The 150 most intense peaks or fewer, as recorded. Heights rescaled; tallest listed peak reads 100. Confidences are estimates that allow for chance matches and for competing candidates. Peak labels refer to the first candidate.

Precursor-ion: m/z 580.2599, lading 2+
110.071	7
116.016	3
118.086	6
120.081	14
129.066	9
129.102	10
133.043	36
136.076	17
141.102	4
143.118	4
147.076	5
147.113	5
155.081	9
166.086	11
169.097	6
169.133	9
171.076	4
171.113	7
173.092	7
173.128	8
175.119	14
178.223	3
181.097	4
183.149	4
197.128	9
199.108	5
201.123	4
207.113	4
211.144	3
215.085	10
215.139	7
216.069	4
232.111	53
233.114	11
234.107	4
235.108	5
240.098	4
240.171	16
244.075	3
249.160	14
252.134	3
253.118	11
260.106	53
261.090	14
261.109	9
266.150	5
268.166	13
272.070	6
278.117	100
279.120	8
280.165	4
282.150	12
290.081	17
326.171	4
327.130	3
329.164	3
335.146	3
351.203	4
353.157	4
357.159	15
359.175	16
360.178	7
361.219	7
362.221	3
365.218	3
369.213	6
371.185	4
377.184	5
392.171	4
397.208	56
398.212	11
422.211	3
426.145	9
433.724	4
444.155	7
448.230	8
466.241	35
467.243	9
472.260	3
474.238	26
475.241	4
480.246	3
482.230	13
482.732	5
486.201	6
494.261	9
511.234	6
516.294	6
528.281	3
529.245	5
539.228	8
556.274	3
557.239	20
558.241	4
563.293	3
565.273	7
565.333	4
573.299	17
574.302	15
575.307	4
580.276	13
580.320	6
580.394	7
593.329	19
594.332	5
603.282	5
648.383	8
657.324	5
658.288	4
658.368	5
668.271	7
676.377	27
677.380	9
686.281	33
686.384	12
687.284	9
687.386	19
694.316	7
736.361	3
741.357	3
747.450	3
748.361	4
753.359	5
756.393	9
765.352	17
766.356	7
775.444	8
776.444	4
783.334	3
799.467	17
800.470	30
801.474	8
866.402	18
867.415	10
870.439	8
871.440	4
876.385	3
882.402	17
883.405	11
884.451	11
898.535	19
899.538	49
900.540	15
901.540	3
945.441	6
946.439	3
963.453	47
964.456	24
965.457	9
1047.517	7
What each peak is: y1 at 118.09; immonium C(cam) at 133.04; y2-H2O at 260.11; y2-H2O isotope at 261.11; int. PGI at 268.17; b2-H2O at 272.07; y2 at 278.12; y2 isotope at 279.12; b2 at 290.08; int. EPV at 326.17; int. PVC(+57.02) at 357.16; y3-H2O at 359.18; y3-H2O isotope at 360.18; y3 at 377.18; int. PGIE at 397.21; int. PGIE isotope at 398.21; b4-H2O at 426.15; b4 at 444.16; y4 at 474.24; y4 isotope at 475.24; int. EPVC(+57.02) at 486.20; int. PGIEP at 494.26; a5 at 529.25; b5-H2O at 539.23; b5 at 557.24; b5 isotope at 558.24; int. PGIEPV at 593.33; int. PGIEPV isotope at 594.33; y5 at 603.28; a6 at 658.29; b6-H2O at 668.27; b6 at 686.28; b6 isotope at 687.28; b7 at 783.33; y8 at 870.44; y8 isotope at 871.44; b8 at 882.40; b8 isotope at 883.41
First choice: EC(+57.02)PGIEPVC(+57.02)V [99%]
Chemical formula: C48H78N12O17S2
Share of listed intensity explained: 36%
Bond coverage: 7 of 9
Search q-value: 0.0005
Protein's organism: Homo sapiens
Termini: one end was not made by the enzyme

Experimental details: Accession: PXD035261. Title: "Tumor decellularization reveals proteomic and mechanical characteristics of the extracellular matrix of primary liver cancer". The sample was taken from Homo sapiens. Enzyme used for proteolysis: trypsin. MS/MS on Orbitrap Fusion Lumos, fragmentation by HCD.